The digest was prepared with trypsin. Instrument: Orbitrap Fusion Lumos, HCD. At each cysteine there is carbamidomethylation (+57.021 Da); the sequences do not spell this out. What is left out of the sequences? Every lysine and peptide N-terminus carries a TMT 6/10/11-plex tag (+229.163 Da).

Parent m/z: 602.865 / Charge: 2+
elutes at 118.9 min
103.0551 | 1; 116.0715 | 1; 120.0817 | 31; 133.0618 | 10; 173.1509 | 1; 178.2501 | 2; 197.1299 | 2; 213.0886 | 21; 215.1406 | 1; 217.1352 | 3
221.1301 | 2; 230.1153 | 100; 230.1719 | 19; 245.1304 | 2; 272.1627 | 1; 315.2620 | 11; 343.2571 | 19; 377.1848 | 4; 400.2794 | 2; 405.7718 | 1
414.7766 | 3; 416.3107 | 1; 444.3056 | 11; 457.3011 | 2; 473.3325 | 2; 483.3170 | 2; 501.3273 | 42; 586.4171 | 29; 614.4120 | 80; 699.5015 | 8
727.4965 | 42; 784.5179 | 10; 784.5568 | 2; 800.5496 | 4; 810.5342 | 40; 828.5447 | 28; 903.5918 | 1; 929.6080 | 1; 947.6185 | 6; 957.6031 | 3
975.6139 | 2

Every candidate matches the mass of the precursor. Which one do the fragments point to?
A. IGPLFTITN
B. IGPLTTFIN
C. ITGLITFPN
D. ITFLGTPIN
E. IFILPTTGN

Chosen: C (ITGLITFPN).

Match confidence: 99%
Peak labels:
immonium F: 120.0817
y1: 133.0618
IT-H2O internal: 197.1299
y2-NH3: 213.0886
IT internal: 215.1406
FP-CO internal: 217.1352
y2: 230.1153
tag ion: 230.1719
FP internal: 245.1304
TGL internal: 272.1627
a1: 315.2620
b1: 343.2571
y3: 377.1848
a2: 416.3107
b2: 444.3056
a3: 473.3325
b3-H2O: 483.3170
b3: 501.3273
a4: 586.4171
b4: 614.4120
a5: 699.5015
b5: 727.4965
a6: 800.5496
b6-H2O: 810.5342
b6: 828.5447
a7: 947.6185
b7-H2O: 957.6031
b7: 975.6139